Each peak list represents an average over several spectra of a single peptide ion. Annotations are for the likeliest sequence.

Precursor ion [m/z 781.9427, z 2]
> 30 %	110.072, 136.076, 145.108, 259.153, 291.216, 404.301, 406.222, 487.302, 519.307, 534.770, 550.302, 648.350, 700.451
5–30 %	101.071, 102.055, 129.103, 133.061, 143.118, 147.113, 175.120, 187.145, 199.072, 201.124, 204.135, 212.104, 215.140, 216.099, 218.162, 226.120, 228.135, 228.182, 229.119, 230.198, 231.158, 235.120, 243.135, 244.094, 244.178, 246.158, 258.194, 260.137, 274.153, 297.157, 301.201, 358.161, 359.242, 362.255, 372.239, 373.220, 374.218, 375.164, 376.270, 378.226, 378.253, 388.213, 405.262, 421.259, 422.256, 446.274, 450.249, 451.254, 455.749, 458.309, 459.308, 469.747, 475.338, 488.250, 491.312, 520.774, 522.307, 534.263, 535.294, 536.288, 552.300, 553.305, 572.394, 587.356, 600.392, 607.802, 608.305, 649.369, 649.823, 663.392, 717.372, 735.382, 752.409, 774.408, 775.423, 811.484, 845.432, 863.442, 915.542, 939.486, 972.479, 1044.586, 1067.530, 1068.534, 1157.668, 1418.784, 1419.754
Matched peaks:
| m/z | ion |
|---|---|
| 291.216 | y(1) |
| 404.301 | y(2) |
| 475.338 | y(3) |
| 700.451 | y(5) |
| 915.542 | y(7) |
| 1044.586 | y(8) |
| 1157.668 | y(9) |
| 259.153 | b(1) |
| 406.222 | b(2) |
| 519.307 | b(3) |
| 648.350 | b(4) |
| 735.382 | b(5) |
| 863.442 | b(6) |
| 458.309 | y(3)-17 |
| 811.484 | y(6)-17 |
| 388.213 | b(2)-18 |
| 717.372 | b(5)-18 |
| 845.432 | b(6)-18 |
| 231.158 | a(1) |
| 378.226 | a(2) |
| 491.312 | a(3) |
| 297.157 | int PQA |
| 101.071 | imm(Q) |
| 102.055 | imm(E) |
| 145.108 | tag ion |
First choice: [iTRAQ4plex]-NFLESQPQALK[iTRAQ4plex], probability 99%
Mods: an iTRAQ 4-plex tag on the N-terminus and an iTRAQ 4-plex tag on K11 | Molecular formula: C65[13C]6H115N17[15N]2O20 | Calculated mass: 1561.8708 Da | Intensity explained: 43%

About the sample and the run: This sample is of Plasmodium falciparum origin. Fragmentation: HCD.